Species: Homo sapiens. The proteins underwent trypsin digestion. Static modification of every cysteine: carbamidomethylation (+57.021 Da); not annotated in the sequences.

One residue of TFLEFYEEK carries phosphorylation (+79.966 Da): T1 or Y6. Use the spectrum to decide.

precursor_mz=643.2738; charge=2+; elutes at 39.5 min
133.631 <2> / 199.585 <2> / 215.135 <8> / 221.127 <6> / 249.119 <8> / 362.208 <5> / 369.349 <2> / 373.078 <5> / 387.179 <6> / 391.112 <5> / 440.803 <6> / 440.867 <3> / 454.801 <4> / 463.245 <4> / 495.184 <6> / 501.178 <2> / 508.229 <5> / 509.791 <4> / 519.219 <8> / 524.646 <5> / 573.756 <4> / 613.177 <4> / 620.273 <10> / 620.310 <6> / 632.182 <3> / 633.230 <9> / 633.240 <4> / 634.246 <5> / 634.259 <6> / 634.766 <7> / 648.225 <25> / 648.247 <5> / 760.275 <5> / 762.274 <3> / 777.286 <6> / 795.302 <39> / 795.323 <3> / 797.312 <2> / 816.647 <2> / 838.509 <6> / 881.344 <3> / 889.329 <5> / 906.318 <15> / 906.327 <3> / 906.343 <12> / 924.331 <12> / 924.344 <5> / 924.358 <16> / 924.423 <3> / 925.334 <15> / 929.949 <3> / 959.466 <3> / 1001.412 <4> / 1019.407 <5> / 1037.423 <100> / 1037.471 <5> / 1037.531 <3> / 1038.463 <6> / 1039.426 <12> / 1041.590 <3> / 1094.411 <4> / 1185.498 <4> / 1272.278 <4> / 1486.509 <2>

The peptide is TFLEFY[Phospho]EEK; the site is Y6. Y6 fits y4 at 648.225, y5 at 795.302 and y7 at 1037.423; the alternative, T1, fails to.

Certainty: firm, 99%
Interpreted peaks:
* 221.127 = a2
* 249.119 = b2
* 362.208 = b3
* 373.078 = internal-Y[Phospho]E
* 519.219 = y7^2
* 620.310 = b5-H2O
* 633.230 = internal-LEFY[Phospho]
* 634.259 = precursor-H2O^2
* 634.766 = precursor-NH3^2
* 648.225 = y4
* 777.286 = y5-H2O
* 795.302 = y5
* 881.344 = b6
* 906.327 = y6-H2O
* 924.344 = y6
* 1019.407 = y7-H2O
* 1037.423 = y7